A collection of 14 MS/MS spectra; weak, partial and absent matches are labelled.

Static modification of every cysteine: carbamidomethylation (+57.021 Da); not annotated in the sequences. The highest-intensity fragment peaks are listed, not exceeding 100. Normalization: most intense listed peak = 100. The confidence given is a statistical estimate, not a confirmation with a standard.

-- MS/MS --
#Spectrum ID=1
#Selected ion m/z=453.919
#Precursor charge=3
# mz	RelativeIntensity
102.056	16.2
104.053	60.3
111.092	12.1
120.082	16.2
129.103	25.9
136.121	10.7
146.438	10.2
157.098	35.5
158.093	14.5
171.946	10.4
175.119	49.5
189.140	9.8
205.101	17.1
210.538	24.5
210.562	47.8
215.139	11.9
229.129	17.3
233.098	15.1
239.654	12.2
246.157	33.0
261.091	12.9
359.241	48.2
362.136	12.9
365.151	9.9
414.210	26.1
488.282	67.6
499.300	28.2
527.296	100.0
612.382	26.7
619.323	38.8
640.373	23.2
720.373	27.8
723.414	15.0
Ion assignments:
175.12	y1
246.16	y2
359.24	y3
488.28	y4
619.32	y5
720.37	y6
414.21	b4
527.30	b5
640.37	b6
158.09	y1-NH3
229.13	y2-NH3
723.41	b7-H2O
499.30	a5
612.38	a6
205.10	internal TM-CO
215.14	internal LT
233.10	internal TM
261.09	internal ME
362.14	internal TME
102.06	E immonium
104.05	M immonium
Putative IDs: {"ARDALLTMELAR": "99%"}
Mods: none
Bond coverage: 8 of 11
Stretches of unproven order: A1-A4

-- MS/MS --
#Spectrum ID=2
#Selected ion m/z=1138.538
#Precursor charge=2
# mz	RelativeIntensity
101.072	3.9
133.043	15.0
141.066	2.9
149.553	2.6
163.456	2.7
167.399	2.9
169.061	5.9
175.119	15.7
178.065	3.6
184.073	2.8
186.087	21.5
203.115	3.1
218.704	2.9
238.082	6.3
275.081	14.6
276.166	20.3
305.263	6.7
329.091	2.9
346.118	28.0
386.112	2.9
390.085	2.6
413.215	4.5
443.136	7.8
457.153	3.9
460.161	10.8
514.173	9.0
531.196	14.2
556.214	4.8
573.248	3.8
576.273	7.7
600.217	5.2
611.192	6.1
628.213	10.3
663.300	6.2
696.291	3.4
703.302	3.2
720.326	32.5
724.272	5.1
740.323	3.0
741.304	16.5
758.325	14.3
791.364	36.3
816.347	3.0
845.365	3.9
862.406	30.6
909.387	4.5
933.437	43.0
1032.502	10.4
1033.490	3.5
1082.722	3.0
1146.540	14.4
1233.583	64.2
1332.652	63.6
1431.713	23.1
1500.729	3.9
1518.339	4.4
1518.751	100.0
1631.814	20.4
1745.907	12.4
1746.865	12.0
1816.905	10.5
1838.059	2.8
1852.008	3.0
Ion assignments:
175.12	y1
276.17	y2
576.27	y5
663.30	y6
720.33	y7
791.36	y8
862.41	y9
933.44	y10
1032.50	y11
1146.54	y12
1233.58	y13
1332.65	y14
1431.71	y15
1518.75	y16
1816.91	y19
186.09	b2
346.12	b3
460.16	b4
531.20	b5
758.33	b7
845.37	b8
703.30	y7-NH3
1500.73	y16-H2O
169.06	b2-NH3
329.09	b3-NH3
443.14	b4-NH3
514.17	b5-NH3
628.21	b6-NH3
741.30	b7-NH3
275.08	internal CN
413.22	internal NANI
101.07	Q immonium
133.04	C(cam) immonium
Putative IDs: {"GQCNANISVVSNVAAAGSGNETR": "99%"}
Mods: only the fixed ones
Bond coverage: 18 of 22
Stretches of unproven order: G1-Q2, N6-I7, G19-E21

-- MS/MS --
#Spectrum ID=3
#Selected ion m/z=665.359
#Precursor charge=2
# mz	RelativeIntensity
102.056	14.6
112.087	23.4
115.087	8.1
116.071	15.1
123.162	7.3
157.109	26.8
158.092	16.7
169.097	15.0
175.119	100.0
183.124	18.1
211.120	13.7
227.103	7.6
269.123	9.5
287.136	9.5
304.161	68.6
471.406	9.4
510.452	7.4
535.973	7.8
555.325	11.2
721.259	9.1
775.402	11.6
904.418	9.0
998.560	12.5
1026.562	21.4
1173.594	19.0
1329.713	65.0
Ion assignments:
175.12	y1
304.16	y2
775.40	y7
555.33	b5
1026.56	b10
157.11	y1-H2O
158.09	y1-NH3
287.14	y2-NH3
211.12	b2-NH3
998.56	a10
1329.71	precursor
102.06	E immonium
112.09	R-NH3 immonium
Putative IDs: {"RAVVEATLGEER": "90%"}
Mods: none
Bond coverage: 3 of 11
Stretches of unproven order: R1-E5, A6-E10

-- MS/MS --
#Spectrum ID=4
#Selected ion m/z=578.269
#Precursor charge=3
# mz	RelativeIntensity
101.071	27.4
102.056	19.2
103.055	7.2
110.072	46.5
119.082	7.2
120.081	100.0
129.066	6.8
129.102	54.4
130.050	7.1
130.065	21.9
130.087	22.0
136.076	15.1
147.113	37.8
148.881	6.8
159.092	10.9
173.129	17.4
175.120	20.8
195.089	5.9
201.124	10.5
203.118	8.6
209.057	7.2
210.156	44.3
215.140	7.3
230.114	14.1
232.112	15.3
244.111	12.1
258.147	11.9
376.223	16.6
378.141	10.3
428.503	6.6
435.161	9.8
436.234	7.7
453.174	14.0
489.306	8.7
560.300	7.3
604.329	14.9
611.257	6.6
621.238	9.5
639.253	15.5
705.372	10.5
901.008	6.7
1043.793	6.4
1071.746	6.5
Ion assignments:
147.11	y1
376.22	y3
489.31	y4
604.33	y5
705.37	y6
453.17	b4
639.25	b5
129.10	y1-H2O
130.09	y1-NH3
258.15	y2-NH3
378.14	b3-H2O
435.16	b4-H2O
621.24	b5-H2O
102.06	a1
611.26	a5
195.09	internal HG
215.14	internal LT
230.11	internal QT
244.11	internal GW
101.07	Q immonium
110.07	H immonium
120.08	F immonium
159.09	W immonium
Putative IDs: {"EEHGWFNQTDLTQK": "99%"}
Mods: none
Bond coverage: 7 of 13
Stretches of unproven order: E1-G4, F6-Q8, T12-Q13

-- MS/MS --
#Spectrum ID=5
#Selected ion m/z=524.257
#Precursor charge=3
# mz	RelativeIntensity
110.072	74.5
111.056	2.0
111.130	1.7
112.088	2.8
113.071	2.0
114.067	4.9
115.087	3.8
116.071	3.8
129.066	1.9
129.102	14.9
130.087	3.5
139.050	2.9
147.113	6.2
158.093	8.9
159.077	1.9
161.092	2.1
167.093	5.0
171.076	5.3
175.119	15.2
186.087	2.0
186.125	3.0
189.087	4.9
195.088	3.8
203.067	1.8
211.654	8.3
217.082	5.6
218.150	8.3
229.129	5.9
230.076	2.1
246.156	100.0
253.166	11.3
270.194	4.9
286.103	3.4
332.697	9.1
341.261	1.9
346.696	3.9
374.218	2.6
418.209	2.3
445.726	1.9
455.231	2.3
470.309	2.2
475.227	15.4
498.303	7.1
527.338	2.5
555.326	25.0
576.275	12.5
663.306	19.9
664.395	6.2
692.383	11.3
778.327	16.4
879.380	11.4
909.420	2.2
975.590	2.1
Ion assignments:
175.12	y1
246.16	y2
475.23	y5
576.28	y6
663.31	y7
778.33	y8
879.38	y9
270.19	b2
498.30	b4
555.33	b5
692.38	b6
346.70	b6++
158.09	y1-NH3
229.13	y2-NH3
253.17	b2-NH3
445.73	b8-H2O++
470.31	a4
159.08	internal TG
161.09	internal ST-CO
167.09	internal GH-CO
171.08	internal ST-H2O
189.09	internal ST
195.09	internal GH
203.07	internal DS
217.08	internal TD
230.08	internal GGD
110.07	H immonium
112.09	R-NH3 immonium
Putative IDs: {"LRVEGHTDSTGGDAR": "99%"}
Mods: none
Bond coverage: 10 of 14
Stretches of unproven order: L1-R2, V3-E4, G11-D13

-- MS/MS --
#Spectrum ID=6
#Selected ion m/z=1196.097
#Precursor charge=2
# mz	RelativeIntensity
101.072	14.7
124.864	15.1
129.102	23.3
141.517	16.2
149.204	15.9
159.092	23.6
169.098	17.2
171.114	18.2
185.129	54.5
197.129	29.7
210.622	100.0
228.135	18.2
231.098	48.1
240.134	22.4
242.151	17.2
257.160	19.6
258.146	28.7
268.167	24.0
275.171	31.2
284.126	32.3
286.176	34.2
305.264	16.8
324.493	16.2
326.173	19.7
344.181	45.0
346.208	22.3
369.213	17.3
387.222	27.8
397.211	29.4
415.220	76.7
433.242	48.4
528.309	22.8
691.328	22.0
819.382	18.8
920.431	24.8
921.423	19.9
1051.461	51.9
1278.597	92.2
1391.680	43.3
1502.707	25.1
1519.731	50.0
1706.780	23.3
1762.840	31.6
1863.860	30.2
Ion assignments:
275.17	y2
346.21	y3
433.24	y4
691.33	y6
819.38	y7
920.43	y8
1051.46	y9
1278.60	y11
1391.68	y12
1519.73	y13
1762.84	y15
1863.86	y16
185.13	b2
286.18	b3
415.22	b4
528.31	b5
129.10	y1-H2O
257.16	y2-H2O
258.15	y2-NH3
1502.71	y13-NH3
268.17	b3-H2O
397.21	b4-H2O
387.22	a4
228.14	internal IN
231.10	internal TE
242.15	internal QI
326.17	internal TEL-H2O
344.18	internal TEL
101.07	Q immonium
159.09	W immonium
Putative IDs: {"LATELTGWQINIMTQEESAQK": "99%"}
Mods: none
Bond coverage: 15 of 20
Stretches of unproven order: L1-A2, G7-W8, N11-I12, Q20-K21

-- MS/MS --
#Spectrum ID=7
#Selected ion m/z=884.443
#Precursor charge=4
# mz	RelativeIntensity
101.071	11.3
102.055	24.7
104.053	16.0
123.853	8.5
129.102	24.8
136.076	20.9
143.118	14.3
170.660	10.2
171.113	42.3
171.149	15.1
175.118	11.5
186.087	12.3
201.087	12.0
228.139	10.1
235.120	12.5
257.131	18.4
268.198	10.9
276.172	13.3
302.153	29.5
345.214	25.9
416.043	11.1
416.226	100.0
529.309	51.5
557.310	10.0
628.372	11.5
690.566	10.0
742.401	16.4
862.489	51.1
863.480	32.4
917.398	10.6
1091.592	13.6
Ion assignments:
175.12	y1
416.23	y4
529.31	y5
628.37	y6
862.49	y8
1091.59	y11
171.11	b2
302.15	b3
557.31	b6
143.12	a2
186.09	internal AN
201.09	internal AE
235.12	internal PH
101.07	Q immonium
102.06	E immonium
104.05	M immonium
Putative IDs: {"AVMLAANAIM(ox)AGDAEIVVAGGQENMSAAPHVLPGSR": "50%", "AVMLAANAIMAGDAEIVVAGGQENM(ox)SAAPHVLPGSR": "40%"}
The doubt is over which residue is modified.

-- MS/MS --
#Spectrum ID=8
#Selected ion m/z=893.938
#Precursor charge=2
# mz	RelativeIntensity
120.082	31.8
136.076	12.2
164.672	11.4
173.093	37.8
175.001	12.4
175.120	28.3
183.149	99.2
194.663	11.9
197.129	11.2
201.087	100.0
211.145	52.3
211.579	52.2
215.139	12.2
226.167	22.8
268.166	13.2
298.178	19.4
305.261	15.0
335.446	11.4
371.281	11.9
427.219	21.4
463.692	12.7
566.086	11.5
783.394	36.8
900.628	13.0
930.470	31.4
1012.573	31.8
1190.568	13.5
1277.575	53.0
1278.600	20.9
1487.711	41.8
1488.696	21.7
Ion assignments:
175.12	y1
783.39	y7
930.47	y8
1190.57	y10
1277.58	y11
1487.71	y13
201.09	b2
173.09	a2
183.15	internal PL-CO
197.13	internal VP
211.15	internal PL
298.18	internal PLS
427.22	internal PLSE
120.08	F immonium
136.08	Y immonium
Putative IDs: {"AEVPLSEMFGYSTSLR": "90%"}
Mods: none
Bond coverage: 7 of 15
Stretches of unproven order: A1-E2, P4-L5, E7-M8, G10-L15

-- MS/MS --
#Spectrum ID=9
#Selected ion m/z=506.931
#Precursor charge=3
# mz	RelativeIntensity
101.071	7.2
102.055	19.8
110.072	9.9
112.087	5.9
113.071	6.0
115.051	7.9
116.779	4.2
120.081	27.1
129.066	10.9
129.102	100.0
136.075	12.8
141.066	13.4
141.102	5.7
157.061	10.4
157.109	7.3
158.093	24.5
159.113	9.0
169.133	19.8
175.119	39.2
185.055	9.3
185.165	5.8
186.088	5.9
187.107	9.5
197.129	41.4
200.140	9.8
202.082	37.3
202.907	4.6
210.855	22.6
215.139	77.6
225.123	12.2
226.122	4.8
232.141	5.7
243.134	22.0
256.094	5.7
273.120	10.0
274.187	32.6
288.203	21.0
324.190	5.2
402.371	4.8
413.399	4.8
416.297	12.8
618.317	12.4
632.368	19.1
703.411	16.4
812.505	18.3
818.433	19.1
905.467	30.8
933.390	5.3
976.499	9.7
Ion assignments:
175.12	y1
288.20	y2
416.30	y3
632.37	y5
703.41	y6
818.43	y7
905.47	y8
976.50	y9
243.13	b2
157.11	y1-H2O
158.09	y1-NH3
200.14	y3-NH3++
225.12	b2-H2O
324.19	b3-H2O
102.06	a1
215.14	a2
159.11	internal VS-CO
186.09	internal NA
187.11	internal VS
202.08	internal SN
273.12	internal SNA
112.09	R-NH3 immonium
Putative IDs: {"ELVSNASDATDKLR": "99%"}
Mods: none
Bond coverage: 9 of 13
Stretches of unproven order: E1-L2, V3-N5, T10-D11

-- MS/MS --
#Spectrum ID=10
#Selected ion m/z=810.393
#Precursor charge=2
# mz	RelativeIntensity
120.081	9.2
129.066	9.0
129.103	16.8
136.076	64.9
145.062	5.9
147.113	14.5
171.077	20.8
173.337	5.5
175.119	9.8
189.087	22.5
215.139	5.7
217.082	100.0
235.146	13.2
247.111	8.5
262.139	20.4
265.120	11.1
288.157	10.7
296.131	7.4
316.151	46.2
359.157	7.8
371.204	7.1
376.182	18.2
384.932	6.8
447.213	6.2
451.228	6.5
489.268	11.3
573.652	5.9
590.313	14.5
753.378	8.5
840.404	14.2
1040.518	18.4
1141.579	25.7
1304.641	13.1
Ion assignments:
147.11	y1
262.14	y2
376.18	y3
489.27	y4
590.31	y5
753.38	y6
840.40	y7
1040.52	y9
1141.58	y10
1304.64	y11
217.08	b2
316.15	b3
129.10	y1-H2O
359.16	y3-NH3
189.09	a2
288.16	a3
215.14	internal TL
265.12	internal YT
136.08	Y immonium
Putative IDs: {"TDVYTSLSYTLNDK": "99%"}
Mods: none
Bond coverage: 11 of 13
Stretches of unproven order: T1-D2, S6-L7

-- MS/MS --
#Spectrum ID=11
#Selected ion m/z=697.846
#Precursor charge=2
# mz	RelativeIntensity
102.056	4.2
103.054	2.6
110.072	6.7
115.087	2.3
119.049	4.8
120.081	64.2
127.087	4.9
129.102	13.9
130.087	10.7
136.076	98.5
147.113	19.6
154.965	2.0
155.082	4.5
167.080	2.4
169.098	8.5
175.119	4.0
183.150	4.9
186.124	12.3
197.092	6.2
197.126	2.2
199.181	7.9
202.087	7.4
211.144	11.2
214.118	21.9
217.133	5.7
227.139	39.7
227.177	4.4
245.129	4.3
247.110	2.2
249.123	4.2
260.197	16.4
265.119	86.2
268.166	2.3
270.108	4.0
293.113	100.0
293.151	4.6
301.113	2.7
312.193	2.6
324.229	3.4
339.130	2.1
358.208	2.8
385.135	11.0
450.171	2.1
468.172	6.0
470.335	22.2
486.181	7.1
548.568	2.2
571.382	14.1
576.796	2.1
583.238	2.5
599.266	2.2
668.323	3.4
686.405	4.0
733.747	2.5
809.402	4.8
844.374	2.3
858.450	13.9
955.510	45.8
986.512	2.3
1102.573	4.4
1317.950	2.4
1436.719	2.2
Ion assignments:
147.11	y1
260.20	y2
470.34	y4
571.38	y5
686.41	y6
858.45	y8
955.51	y9
1102.57	y10
293.11	b2
129.10	y1-H2O
130.09	y1-NH3
265.12	a2
127.09	internal PG-CO
155.08	internal PG
183.15	internal PI-CO
199.18	internal II-CO
211.14	internal PI
217.13	internal FP-CO
227.18	internal II
245.13	internal FP
270.11	internal PGD
312.19	internal TPI
324.23	internal PII
385.14	internal PGDD
486.18	internal PGDDT
583.24	internal PGDDTP
102.06	E immonium
120.08	F immonium
136.08	Y immonium
Putative IDs: {"YEFPGDDTPIIK": "99%"}
Mods: none
Bond coverage: 8 of 11
Stretches of unproven order: Y1-E2, G5-D6, P9-I10

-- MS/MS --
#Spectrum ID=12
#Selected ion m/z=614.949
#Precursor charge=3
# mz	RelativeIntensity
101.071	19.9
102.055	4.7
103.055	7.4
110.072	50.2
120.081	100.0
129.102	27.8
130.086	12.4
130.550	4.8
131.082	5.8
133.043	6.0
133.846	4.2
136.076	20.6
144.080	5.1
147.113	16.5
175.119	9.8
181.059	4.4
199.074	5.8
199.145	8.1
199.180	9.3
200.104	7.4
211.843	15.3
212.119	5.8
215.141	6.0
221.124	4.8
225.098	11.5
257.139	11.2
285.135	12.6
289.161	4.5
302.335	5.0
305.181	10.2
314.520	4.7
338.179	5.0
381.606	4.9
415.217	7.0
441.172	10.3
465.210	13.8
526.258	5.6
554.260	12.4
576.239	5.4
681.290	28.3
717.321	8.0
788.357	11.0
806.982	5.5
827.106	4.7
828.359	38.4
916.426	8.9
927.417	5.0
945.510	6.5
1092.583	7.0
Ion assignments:
147.11	y1
305.18	y3
465.21	y4
681.29	y6
828.36	y7
927.42	y8
129.10	y1-H2O
130.09	y1-NH3
576.24	y5-H2O
199.07	b2-NH3
200.10	internal AQ
225.10	internal SH
338.18	internal SHI
101.07	Q immonium
102.06	E immonium
110.07	H immonium
120.08	F immonium
133.04	C(cam) immonium
136.08	Y immonium
Putative IDs: {"TNSHIYAQVFSECGTK as its M+1 isotope": "85%", "another sequence or form": "15%"}
Mods: only the fixed ones
Bond coverage: 6 of 15
Stretches of unproven order: T1-Q8, S11-E12, G14-T15

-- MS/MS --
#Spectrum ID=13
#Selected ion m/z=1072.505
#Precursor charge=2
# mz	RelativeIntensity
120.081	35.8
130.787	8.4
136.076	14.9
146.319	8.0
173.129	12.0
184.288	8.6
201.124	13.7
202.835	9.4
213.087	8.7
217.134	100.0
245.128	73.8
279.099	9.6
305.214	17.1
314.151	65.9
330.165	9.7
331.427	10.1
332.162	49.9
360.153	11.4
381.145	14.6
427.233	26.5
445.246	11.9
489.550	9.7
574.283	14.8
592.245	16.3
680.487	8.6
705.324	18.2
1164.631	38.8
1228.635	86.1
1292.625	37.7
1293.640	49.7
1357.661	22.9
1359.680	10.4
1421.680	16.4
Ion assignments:
1292.63	y11
1421.68	y12
279.10	b2
1228.64	y11-CH4SO
592.25	b5-H2O
705.32	b6-H2O
120.08	F immonium
136.08	Y immonium
1293.64	y11 iso1
Putative IDs: {"YDPFSIEPLGDM(ox)LQSM(ox)LR": "60%", "another sequence or form": "40%"}

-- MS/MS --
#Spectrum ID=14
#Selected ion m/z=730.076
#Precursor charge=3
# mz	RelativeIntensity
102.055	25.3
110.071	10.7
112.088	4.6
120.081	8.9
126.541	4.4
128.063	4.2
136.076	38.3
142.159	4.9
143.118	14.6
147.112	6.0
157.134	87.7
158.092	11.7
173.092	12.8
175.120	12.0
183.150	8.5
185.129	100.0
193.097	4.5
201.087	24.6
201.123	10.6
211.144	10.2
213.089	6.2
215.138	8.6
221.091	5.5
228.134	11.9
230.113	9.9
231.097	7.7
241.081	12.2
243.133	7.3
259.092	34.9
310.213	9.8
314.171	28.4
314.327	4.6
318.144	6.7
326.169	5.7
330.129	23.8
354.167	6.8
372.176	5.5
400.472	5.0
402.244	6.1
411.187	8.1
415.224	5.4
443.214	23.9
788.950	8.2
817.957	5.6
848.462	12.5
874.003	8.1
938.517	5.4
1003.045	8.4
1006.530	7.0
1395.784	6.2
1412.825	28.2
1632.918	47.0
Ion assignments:
175.12	y1
402.24	y4
848.46	y8
1412.83	y13
1632.92	y15
185.13	b2
314.17	b3
443.21	b4
158.09	y1-NH3
157.13	a2
173.09	internal AE-CO
183.15	internal PL-CO
193.10	internal GY-CO
201.09	internal AE
211.14	internal PL
215.14	internal EI-CO
221.09	internal GY
228.13	internal LGG
231.10	internal EE-CO
241.08	internal EE-H2O
243.13	internal EI
259.09	internal EE
310.21	internal PLV
318.14	internal GYP
330.13	internal AEE
354.17	internal EEI-H2O
372.18	internal EEI
102.06	E immonium
112.09	R-NH3 immonium
136.08	Y immonium
Putative IDs: {"LAEEIGYPLVVRPSYVLGGR": "90%"}
Mods: none
Bond coverage: 8 of 19
Stretches of unproven order: L1-A2, G6-Y7, P8-R12, P13-V16, L17-G19

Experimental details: Source organism: Cupriavidus necator H16. Promoter pull-down assays with crude protein extracts of a Ralstonia eutropha (Cupriavidus necator) H16-derived PHA copolymer-producing strain were used to find putative transcriptional regulators of the phasin gene phaP1 and the depolymerase genes phaZ3 and phaZ5. Extracts came from the growth phase (24 h, basal PHA) and the PHA-accumulation phase (72 h) on canola oil. The protease here was trypsin. Note that the instrument was Q Exactive HF. Fragments with a clear isotope pattern were recalculated as singly charged ions.